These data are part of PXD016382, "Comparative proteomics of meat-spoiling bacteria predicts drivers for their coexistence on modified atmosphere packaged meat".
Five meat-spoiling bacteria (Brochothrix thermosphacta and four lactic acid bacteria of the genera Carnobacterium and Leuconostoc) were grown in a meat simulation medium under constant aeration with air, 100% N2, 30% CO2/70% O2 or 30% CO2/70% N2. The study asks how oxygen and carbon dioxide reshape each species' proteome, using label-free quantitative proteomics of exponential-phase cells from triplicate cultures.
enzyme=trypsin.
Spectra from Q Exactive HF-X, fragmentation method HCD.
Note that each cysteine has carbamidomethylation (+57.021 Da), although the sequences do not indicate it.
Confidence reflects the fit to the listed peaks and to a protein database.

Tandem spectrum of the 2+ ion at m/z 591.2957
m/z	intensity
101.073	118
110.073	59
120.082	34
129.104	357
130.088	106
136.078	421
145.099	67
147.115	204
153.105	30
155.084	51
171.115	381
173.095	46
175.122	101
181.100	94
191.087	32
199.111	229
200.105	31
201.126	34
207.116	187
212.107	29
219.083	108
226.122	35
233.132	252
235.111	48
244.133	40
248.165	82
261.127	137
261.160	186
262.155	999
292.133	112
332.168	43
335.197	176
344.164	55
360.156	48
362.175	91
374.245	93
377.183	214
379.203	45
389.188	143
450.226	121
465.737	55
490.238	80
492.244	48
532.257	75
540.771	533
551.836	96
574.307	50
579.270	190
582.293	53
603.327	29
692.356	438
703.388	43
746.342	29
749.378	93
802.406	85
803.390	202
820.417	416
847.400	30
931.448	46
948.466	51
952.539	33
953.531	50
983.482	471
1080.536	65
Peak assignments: y1 +K (147.115), y2 +T (248.165), y3 +S (335.197), y4 +D (450.226), y5 +E (579.270), y6 +L (692.356), y7 +Q (820.417), y8 +Y (983.482), y8^2+ (492.244), y9 +P (1080.536), y9^2+ (540.771), b2 +TP (199.111), b3 +Y (362.175), b4 +Q (490.238), b5 +L (603.327), b7 +ED (847.400), y1-H2O (129.104), y1-NH3 (130.088), y7-H2O (802.406), y7-NH3 (803.390), y9-NH3^2+ (532.257), b2-H2O (181.100), b3-H2O (344.164), a2 (171.115), p-H2O^2+ (582.293), int(PY-CO) (233.132), int(PY) (261.127), int(YQ) (292.133), int(PYQ) (389.188), int(PYQLED) (746.342), imm(Q) (101.073), imm(Y) (136.078)
Top hit: TPYQLEDSTK
Match confidence: very high, 99%
Modifications: none | Chemical formula: C51H80N12O20 | Intensity explained: 65% | From protein: Beta-glucoside operon antiterminator (BTBSAS_170015, A0A1D2KEJ8) | Protein positions: 34-43 | Protein's organism: Brochothrix thermosphacta | Measured neutral mass: 1180.577 Da | Residues the ladder does not order: none